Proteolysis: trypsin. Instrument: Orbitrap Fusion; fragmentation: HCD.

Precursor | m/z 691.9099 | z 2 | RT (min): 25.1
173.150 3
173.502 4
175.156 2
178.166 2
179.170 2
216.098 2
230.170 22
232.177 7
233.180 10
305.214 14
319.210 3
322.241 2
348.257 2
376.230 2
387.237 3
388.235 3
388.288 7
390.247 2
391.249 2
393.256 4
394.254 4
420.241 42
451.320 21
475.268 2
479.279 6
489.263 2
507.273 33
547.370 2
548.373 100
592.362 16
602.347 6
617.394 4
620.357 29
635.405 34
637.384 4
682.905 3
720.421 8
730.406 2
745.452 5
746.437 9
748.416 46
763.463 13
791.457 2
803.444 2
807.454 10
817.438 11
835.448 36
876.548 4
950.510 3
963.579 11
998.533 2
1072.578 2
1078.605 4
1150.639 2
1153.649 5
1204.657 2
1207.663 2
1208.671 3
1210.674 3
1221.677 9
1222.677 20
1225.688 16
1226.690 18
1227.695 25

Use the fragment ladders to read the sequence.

The precursor ion (m/z 691.9099, charge 2+) has a neutral mass of 1381.805 Da.

Starting from water plus a proton (19.018), the y series reads from the C-terminus:
y1 451.320: +432.302 = K(+304.21)
y2 548.373: +97.053 = P
y3 635.405: +87.032 = S
y4 763.463: +128.058 = Q
y5 876.548: +113.085 = L/I
y6 963.579: +87.031 = S
Step from the final y ion to the whole peptide (MH+): 419.23 = D with the terminal +304.21

b series | from N-terminus | start H+ (1.007):
b1 420.241: +419.234 = D with the terminal +304.21
b2 507.273: +87.032 = S
b3 620.357: +113.084 = L/I
b4 748.416: +128.059 = Q
b5 835.448: +87.032 = S
MH+ less water exceeds the last b ion by 529.35, corresponding to a gap that fits K(+304.21) + P (order open)

Record: peptide [TMTpro]-DSIQSPK[TMTpro], matched; mass 1381.806 Da, calculated. Telling L from I takes more than these masses.

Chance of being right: 0.99
Annotated peaks: 451.320 (y1) | 548.373 (y2) | 635.405 (y3) | 763.463 (y4) | 876.548 (y5) | 963.579 (y6) | 420.241 (b1) | 507.273 (b2) | 620.357 (b3) | 748.416 (b4) | 835.448 (b5) | 617.394 (y3-H2O) | 745.452 (y4-H2O) | 746.437 (y4-NH3) | 489.263 (b2-H2O) | 602.347 (b3-H2O) | 730.406 (b4-H2O) | 817.438 (b5-H2O) | 479.279 (a2) | 592.362 (a3) | 720.421 (a4) | 807.454 (a5) | 682.905 (prec-H2O++) | 216.098 (internal QS) | 305.214 (whole tag)